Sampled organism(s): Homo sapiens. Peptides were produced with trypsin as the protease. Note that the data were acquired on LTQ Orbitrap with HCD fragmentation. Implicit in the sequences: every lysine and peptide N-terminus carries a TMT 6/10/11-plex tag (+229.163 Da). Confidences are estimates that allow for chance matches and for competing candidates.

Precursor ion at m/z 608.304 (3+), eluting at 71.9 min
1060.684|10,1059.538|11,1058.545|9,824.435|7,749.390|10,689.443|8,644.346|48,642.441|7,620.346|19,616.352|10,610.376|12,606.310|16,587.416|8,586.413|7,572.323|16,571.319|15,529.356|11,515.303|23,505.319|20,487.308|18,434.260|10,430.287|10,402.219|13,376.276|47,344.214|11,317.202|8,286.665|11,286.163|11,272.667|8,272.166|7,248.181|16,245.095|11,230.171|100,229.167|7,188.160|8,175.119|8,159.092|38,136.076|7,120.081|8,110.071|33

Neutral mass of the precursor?
1821.890 Da, calculated as (m/z − 1.00728) × 3.

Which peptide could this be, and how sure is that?
- DGIEPM(+15.99)WEDEK - 0.99

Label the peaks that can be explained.
* 159.09 = imm W
* 230.17 = intact tag
* 317.20 = a1
* 376.28 = y1
* 402.22 = b2
* 487.31 = a3
* 505.32 = y2
* 515.30 = b3
* 616.35 = a4
* 620.35 = y3
* 644.35 = b4
* 749.39 = y4
* 824.44 = b6-CH4SO